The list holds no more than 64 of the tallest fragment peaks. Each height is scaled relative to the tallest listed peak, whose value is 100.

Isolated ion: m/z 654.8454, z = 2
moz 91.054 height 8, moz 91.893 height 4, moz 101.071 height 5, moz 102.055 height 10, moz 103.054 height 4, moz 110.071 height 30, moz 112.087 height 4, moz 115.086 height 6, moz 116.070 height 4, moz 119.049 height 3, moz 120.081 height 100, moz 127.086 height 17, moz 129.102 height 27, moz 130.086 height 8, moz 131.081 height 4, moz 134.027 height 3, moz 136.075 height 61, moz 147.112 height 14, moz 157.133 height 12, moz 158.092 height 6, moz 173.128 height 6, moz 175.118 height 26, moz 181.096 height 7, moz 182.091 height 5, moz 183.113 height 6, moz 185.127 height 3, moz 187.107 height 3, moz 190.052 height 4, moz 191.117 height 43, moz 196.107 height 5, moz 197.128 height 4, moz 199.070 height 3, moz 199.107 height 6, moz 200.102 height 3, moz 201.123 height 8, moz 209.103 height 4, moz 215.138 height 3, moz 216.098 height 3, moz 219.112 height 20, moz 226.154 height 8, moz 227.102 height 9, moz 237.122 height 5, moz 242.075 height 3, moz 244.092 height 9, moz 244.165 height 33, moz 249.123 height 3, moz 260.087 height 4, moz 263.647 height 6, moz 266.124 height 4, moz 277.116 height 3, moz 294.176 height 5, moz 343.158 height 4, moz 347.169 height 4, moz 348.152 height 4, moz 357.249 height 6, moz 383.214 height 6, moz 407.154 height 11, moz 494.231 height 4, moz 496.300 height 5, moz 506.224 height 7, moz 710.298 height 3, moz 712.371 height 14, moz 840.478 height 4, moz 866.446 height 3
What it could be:
* AFEVNEYVLPK | 0.98
Modifications: none
Elemental formula: C62H93N13O18
Precursor mass error: +0.1 ppm
Matched intensity: 57%
Taxon: Vicugna pacos
Neutral mass: 1307.676 Da
Ions assigned: 102.055 (immonium E), 120.081 (immonium F), 129.102 (y1-H2O), 130.086 (y1-NH3), 136.075 (immonium Y), 147.112 (y1), 191.117 (a2), 216.098 (internal-NE-CO), 219.112 (b2), 226.154 (y2-H2O), 244.092 (internal-NE), 244.165 (y2), 249.123 (internal-FE-CO), 277.116 (internal-FE), 343.158 (internal-EVN), 348.152 (b3), 357.249 (y3), 407.154 (internal-NEY), 506.224 (internal-VNEY)

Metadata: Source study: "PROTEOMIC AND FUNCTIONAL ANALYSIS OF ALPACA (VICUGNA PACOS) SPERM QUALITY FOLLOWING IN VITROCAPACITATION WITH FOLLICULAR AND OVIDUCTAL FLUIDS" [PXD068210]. The sample was obtained from Vicugna pacos. Recorded for this sample: material: follicular fluid; time: preovulatory (7-9 mm follicles). Protease used: trypsin. MS2 spectra: HCD, acquired on Q Exactive.